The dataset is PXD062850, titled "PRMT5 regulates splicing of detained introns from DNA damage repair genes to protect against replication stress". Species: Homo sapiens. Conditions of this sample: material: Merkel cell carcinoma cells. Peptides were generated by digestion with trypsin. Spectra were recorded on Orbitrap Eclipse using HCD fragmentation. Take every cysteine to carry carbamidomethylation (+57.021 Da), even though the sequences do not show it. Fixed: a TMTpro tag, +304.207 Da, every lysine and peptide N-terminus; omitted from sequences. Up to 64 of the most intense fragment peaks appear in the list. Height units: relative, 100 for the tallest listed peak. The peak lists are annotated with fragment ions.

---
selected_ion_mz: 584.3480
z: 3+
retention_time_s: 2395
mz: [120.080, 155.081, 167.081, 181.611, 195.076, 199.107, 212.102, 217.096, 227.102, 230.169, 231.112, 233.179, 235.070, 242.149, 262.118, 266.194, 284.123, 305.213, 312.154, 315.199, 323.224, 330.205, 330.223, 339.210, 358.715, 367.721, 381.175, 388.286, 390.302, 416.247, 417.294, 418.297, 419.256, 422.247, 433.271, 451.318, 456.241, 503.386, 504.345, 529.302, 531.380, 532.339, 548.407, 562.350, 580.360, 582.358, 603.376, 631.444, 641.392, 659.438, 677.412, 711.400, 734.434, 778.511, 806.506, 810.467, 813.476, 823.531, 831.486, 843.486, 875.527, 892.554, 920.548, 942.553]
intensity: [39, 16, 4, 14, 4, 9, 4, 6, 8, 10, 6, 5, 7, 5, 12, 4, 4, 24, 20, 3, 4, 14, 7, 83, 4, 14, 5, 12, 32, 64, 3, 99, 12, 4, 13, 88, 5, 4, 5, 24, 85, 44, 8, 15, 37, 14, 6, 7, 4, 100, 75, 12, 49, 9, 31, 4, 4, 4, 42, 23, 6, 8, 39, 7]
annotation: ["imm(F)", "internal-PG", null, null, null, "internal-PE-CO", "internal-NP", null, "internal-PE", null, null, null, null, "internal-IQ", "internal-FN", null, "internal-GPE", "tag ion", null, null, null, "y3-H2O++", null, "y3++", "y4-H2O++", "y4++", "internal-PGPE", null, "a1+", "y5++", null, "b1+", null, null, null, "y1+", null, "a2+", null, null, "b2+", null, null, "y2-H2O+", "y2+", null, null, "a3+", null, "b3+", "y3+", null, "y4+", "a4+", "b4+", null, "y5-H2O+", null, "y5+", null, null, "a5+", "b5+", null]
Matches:
1) IIQFNPGPEK (confidence 99%)
Calculated monoisotopic mass: 1750.0275 Da
Precursor mass error: -3.0 ppm
Matched intensity: 77%
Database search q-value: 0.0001
Taxon: Homo sapiens